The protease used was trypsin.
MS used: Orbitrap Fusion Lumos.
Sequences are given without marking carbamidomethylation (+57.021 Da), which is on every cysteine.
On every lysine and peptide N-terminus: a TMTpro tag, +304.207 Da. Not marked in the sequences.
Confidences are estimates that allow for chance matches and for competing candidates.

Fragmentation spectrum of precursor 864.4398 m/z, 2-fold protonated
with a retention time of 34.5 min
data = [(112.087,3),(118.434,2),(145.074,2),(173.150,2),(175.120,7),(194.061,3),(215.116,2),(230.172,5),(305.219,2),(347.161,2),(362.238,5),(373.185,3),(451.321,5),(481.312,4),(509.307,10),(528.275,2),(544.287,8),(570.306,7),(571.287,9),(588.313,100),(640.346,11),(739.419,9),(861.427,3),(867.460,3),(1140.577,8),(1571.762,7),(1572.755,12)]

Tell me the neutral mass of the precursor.
It is 1726.865 Da, since (m/z − 1.00728) × 2 gives that value.

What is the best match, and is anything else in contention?
GFMVQTGDPTGTGR
P(correct): 99%

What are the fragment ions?
112.087: immonium R-NH3
175.120: y(1)
215.116: y(2)-NH3
305.219: cleaved tag
362.238: b(1)
373.185: y(4)-NH3
481.312: a(2)
509.307: b(2)
570.306: y(6)-H2O
571.287: y(6)-NH3
588.313: y(6)
640.346: b(3)
739.419: b(4)
1140.577: b(8)

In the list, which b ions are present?
b1, b2, b3, b4 and b8.